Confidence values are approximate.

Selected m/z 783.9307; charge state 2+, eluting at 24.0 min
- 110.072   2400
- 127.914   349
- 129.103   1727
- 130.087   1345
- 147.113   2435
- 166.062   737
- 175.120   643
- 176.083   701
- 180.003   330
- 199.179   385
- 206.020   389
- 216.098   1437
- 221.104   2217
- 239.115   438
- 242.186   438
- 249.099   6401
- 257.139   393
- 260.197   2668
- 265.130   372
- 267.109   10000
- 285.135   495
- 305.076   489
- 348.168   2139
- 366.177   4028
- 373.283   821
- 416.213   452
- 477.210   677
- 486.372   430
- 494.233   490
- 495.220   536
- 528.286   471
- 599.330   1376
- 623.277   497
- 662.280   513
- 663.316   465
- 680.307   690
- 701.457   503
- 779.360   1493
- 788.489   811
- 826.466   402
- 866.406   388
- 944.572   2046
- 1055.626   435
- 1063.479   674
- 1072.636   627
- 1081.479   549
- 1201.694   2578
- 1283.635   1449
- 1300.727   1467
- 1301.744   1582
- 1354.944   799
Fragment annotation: 147.113 -> y1 +K, 260.197 -> y2 +I, 373.283 -> y3 +I, 486.372 -> y4 +I, 701.457 -> y6 +SQ, 788.489 -> y7 +S, 944.572 -> y9 +GV, 1072.636 -> y10 +Q, 1201.694 -> y11 +E, 1300.727 -> y12 +V, 267.109 -> b2 +EH, 366.177 -> b3 +V, 495.220 -> b4 +E, 623.277 -> b5 +Q, 680.307 -> b6 +G, 779.360 -> b7 +V, 866.406 -> b8 +S, 1081.479 -> b10 +SQ, 129.103 -> y1-H2O, 130.087 -> y1-NH3, 242.186 -> y2-H2O, 1055.626 -> y10-NH3, 249.099 -> b2-H2O, 348.168 -> b3-H2O, 477.210 -> b4-H2O, 662.280 -> b6-H2O, 1063.479 -> b10-H2O, 239.115 -> a2, 216.098 -> internal-SQ, 416.213 -> internal-SSQI, 494.233 -> internal-HVEQ, 110.072 -> imm(H)
Ranking:
1) EHVEQGVSSQIIIK	confident, 99%
Chemical formula: C68H115N19O23; Monoisotopic mass: 1565.8413 Da; Matched intensity: 79%; Cleavages seen: 11 of 13; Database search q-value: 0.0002; Protein's organism: Sordaria macrospora; Measured neutral mass: 1565.847 Da

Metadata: The sample is from Sordaria macrospora. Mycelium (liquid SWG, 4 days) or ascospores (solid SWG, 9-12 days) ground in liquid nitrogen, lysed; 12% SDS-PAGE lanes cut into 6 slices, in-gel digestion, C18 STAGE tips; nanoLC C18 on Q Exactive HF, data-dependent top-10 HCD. Recorded for this sample: genotype: wild type; medium: SWG medium. Protein digestion was performed with trypsin. MS/MS on Q Exactive HF, fragmentation by HCD.